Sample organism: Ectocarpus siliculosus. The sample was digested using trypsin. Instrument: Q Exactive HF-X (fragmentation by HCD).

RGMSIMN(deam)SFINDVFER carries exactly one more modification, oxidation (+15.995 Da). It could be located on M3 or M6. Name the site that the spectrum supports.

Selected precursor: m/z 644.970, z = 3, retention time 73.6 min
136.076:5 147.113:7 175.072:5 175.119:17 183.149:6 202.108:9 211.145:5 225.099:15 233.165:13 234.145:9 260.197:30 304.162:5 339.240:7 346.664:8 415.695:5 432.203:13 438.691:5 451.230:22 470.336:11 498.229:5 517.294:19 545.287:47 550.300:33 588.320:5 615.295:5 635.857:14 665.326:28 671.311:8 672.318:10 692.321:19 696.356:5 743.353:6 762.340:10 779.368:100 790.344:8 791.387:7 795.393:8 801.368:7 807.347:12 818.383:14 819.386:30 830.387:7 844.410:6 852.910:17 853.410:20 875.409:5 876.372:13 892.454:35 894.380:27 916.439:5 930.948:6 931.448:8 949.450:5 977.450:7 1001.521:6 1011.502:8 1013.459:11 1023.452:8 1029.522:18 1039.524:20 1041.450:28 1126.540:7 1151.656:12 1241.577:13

M6 accounts for b4 at 432.203 and b5 at 545.287, which M3 cannot do. Position of the modification: M6. Written out: RGMSIM(ox)N(deam)SFINDVFER.

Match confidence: secure
Assigned peaks: 175.119 y1, 304.162 y2, 451.230 y3, 550.300 y4, 665.326 y5, 779.368 y6, 892.454 y7, 1039.524 y8, 1241.577 y10, 432.203 b4, 545.287 b5, 692.321 b6, 346.664 b6(2+), 807.347 b7, 894.380 b8, 1041.450 b9, 762.340 y6-17, 743.353 b7-64, 830.387 b8-64, 876.372 b8-18, 438.691 b8-18(2+), 977.450 b9-64, 517.294 a5, 1013.459 a9